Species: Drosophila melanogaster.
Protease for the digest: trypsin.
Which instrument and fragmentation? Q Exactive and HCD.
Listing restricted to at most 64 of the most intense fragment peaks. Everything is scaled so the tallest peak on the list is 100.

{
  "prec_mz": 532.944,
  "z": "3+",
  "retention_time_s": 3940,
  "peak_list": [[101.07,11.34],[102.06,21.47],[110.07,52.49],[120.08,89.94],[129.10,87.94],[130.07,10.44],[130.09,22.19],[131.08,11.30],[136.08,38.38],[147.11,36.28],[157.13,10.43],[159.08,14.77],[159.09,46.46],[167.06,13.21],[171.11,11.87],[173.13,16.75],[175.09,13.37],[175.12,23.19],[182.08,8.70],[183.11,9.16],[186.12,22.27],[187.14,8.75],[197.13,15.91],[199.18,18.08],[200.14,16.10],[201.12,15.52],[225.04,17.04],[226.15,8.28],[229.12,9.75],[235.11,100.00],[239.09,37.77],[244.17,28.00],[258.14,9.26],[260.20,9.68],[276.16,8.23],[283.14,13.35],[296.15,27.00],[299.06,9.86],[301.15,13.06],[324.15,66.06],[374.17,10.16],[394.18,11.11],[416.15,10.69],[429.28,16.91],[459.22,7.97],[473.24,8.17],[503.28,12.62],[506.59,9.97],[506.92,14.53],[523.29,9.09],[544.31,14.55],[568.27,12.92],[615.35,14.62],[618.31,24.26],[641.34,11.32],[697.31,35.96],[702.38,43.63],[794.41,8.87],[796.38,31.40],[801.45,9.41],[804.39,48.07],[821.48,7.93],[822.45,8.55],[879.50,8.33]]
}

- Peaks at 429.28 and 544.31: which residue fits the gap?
  The match is aspartate (D): gap 115.03, residue mass 115.03.

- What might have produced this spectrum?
  HWPFEVVSADGKPK
Confidence: 0.99
Close rivals: none

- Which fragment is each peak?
  102.06 = immonium E; 110.07 = immonium H; 120.08 = immonium F; 129.10 = y(1)-H2O; 130.09 = y(1)-NH3; 147.11 = y(1); 159.09 = immonium W; 226.15 = y(2)-H2O; 244.17 = y(2); 258.14 = int. VSA; 296.15 = a(2); 301.15 = int. DGK; 324.15 = b(2); 374.17 = int. PFE; 429.28 = y(4); 473.24 = int. PFEV; 544.31 = y(5); 568.27 = b(4); 615.35 = y(6); 697.31 = b(5); 702.38 = y(7); 796.38 = b(6); 801.45 = y(8)

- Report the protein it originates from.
  Heat shock 70 kDa protein cognate 4 (Hsc70-4, P11147), residues 89 to 102.

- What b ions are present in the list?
  b2, b4, b5 and b6.